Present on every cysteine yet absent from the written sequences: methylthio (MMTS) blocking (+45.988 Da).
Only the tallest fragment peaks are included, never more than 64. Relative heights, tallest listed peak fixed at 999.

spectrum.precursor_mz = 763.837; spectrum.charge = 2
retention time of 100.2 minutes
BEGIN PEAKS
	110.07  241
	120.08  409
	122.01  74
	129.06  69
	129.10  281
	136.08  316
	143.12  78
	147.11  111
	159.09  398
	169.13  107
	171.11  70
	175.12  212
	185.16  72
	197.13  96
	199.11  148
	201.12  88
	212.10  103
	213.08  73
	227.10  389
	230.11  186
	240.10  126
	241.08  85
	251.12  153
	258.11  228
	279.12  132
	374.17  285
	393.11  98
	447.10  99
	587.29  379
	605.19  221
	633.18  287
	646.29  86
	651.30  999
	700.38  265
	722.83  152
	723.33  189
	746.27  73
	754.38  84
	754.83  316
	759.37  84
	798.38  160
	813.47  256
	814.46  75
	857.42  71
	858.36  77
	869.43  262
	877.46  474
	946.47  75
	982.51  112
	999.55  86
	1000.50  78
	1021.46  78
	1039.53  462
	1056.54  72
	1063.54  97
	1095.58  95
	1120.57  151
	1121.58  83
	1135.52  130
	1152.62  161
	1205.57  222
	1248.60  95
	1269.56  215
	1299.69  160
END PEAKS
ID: QECGWLLPTM[Oxidation]MR, tentative, 55% or QECGWLLPTMM[Oxidation]R, tentative, 45%
Localization is not certain.
Explained peaks, assuming the first:
imm. W	159.09
y1	175.12
a2	230.11
b2-18	240.10
b2-17	241.08
b2	258.11
internal CGW	393.11
b4-17	447.10
b5-17	633.18
y5	651.30
y6-64	700.38
b6-17	746.27
p-18^2	754.83
y7-64	813.47
b7-18	858.36
y7	877.46
y8	1063.54
y9	1120.57
y10	1269.56

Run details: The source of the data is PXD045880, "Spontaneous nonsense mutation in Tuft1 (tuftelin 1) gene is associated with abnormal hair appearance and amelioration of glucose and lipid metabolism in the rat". The specimen is from Rattus norvegicus. Recorded for this sample: strain: BXH6 recombinant inbred; material: liver; genotype: Tuft1 nonsense mutant. Peptides were generated by digestion with trypsin. The measurements used Orbitrap Exploris 480 as the mass spectrometer and HCD for fragmentation.